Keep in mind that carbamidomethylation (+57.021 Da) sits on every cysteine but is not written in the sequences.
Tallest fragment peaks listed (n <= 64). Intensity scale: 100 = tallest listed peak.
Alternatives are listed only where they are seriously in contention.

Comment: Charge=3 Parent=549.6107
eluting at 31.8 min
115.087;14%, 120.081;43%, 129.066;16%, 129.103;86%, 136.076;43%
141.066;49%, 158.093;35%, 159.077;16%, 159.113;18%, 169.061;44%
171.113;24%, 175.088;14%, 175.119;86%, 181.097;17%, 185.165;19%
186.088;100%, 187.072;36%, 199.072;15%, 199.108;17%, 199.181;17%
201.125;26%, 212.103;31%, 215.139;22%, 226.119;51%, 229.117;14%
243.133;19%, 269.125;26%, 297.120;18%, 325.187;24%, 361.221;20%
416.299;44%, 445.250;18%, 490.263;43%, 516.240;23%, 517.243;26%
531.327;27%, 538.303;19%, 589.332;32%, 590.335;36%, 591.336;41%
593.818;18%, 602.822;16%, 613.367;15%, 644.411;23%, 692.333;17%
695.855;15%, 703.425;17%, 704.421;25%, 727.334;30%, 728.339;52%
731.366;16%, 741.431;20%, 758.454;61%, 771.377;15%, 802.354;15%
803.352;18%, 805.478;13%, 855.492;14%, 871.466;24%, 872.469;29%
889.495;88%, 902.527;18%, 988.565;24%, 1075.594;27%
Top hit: ANAGEESVMNLDKLR (high, 99%)
Elemental formula: C67H115N21O25S; Calculated monoisotopic mass: 1645.8094 Da; Bond coverage: 11 of 14; Protein: Succinate dehydrogenase [ubiquinone] flavoprotein subunit, mitochondrial (Sdha, Q8K2B3); Position in protein: 486-500; Measured neutral mass: 1645.810 Da
Fragment matches:
* 186.088 = b2
* 889.495 = y7
* 175.119 = y1
* 758.454 = y6
* 728.339 = b14-NH3++
* 169.061 = b2-NH3
* 416.299 = y3
* 187.072 = int GE
* 158.093 = a2
* 872.469 = y7-NH3
* 531.327 = y4
* 1075.594 = y9
* 201.125 = int LD-CO
* 988.565 = y8
* 644.411 = y5
* 741.431 = y6-NH3
* 538.303 = y9++
* 593.818 = y10-H2O++
* 445.250 = y7++
* 297.120 = b4-NH3
* 159.077 = int GE-CO
* 129.066 = int AG
* 602.822 = y10++
* 695.855 = y12++
* 229.117 = int LD

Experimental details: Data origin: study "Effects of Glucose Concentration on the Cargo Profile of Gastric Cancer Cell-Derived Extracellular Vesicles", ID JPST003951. Taxon: Mus musculus. Conditions of this sample: strain: GAN-KP gastric cancer cells; material: extracellular vesicles from conditioned medium. The digesting enzyme was trypsin. The data come from Q Exactive.